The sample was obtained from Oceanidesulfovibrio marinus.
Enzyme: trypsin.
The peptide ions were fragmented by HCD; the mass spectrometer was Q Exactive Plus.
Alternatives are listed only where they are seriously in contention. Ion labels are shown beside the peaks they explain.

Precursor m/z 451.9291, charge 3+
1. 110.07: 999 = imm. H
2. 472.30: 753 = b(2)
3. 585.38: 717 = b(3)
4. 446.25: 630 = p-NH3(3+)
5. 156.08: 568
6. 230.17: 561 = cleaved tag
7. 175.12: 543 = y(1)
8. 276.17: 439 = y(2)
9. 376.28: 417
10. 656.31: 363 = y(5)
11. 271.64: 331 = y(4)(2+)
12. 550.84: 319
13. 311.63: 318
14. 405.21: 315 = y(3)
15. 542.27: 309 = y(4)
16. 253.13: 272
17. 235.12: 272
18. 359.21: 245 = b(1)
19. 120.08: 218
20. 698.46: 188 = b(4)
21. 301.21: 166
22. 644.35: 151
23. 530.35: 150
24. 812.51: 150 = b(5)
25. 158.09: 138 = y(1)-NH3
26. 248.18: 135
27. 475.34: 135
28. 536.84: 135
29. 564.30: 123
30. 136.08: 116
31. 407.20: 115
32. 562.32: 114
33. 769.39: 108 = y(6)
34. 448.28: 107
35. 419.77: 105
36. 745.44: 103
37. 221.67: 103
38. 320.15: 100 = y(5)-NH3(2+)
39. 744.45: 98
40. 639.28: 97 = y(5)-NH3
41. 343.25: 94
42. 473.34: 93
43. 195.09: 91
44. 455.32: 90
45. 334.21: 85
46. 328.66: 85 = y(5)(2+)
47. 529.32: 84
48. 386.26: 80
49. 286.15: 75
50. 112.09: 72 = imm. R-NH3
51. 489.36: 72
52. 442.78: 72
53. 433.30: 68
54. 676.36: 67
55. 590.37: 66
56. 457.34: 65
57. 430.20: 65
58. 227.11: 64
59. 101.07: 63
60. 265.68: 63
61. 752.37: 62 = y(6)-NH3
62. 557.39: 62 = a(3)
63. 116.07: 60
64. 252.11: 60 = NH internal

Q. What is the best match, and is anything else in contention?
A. [TMT6plex]-ELILNHETR
Estimated confidence: 0.99
Alternative assignments: none

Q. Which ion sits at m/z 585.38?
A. The peak at m/z 585.38 is b(3): the first 3 residues (ELI), charge 1+.

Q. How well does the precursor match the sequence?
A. Against the calculated m/z of 451.9278, the error is +2.9 ppm.

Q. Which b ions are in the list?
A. b1, b2, b3, b4 and b5.

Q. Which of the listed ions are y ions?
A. y1, y2, y3, y4, y5 and y6.